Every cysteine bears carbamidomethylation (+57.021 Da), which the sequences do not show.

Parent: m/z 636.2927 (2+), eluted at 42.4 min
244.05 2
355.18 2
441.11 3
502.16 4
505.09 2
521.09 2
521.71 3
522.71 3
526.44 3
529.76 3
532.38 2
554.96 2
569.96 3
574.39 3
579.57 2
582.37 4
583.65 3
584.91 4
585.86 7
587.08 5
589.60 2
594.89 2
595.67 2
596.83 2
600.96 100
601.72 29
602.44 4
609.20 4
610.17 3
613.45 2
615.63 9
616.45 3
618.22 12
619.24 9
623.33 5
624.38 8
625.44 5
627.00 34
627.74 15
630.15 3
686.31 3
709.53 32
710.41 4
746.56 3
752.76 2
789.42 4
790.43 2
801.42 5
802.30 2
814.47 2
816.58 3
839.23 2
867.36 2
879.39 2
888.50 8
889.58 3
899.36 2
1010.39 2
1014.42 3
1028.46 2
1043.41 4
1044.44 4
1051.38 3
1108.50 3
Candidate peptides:
1) YGYSDALEEPK | 99%
Modifications: none; Elemental formula: C57H82N12O21; Calculated monoisotopic mass: 1270.5717 Da; Explained intensity: 21%; Bond coverage: 9 of 10; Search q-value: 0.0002
Peak identities: {"y2": 244.05, "y3-H2O": 355.18, "y4": 502.16, "y5": 615.63, "y5 isotope": 616.45, "precursor-H2O 2+": 627.00, "y6": 686.31, "y7": 801.42, "y7 isotope": 802.30, "y8": 888.50, "y8 isotope": 889.58, "b8": 899.36, "b9-H2O": 1010.39, "b9": 1028.46, "y9": 1051.38, "y10": 1108.50}

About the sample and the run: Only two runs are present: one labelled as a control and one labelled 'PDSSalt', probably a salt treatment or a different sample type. The peptides come from proteins digested with trypsin. Fragmentation = CID. Fragment masses are of low resolution, good to about 0.5 m/z.